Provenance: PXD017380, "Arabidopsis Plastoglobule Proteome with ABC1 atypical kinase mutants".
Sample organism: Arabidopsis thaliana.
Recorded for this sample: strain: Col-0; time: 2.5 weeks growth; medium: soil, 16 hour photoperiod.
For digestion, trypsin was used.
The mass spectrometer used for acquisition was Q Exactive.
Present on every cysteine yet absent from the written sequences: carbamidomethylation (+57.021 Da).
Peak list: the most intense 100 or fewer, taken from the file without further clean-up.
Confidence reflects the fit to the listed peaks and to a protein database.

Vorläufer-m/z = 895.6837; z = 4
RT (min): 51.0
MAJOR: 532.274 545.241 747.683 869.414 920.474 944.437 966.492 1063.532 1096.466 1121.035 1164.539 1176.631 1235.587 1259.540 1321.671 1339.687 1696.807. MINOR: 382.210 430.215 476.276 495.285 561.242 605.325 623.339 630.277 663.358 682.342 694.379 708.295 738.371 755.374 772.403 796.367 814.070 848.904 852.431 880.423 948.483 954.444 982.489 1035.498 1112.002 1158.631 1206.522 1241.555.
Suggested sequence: IGGGPLGEGLDPLYPGGAFDPLNLAEDPEAFSELK + an aluminium ion in place of three protons (+23.958 Da) (site open)
Posterior probability: 40%
Other candidates: something unlisted [60%]
Fragment assignments: {"476.276": "y4", "623.339": "y5 +F", "694.379": "y6 +A", "920.474": "y8 +PE", "1035.498": "y9 +D", "1259.540": "y11 +AE(+23.96)", "630.277": "y11^2", "1696.807": "y15", "848.904": "y15^2", "1121.035": "y21^2", "382.210": "b5", "495.285": "b6 +L", "738.371": "b9 +GEG", "966.492": "b11 +LD", "1063.532": "b12 +P", "1176.631": "b13 +L", "1339.687": "b14 +Y", "605.325": "y5-H2O", "1112.002": "y21-H2O^2", "663.358": "b8-H2O", "948.483": "b11-H2O", "1158.631": "b13-H2O", "1321.671": "b14-H2O"}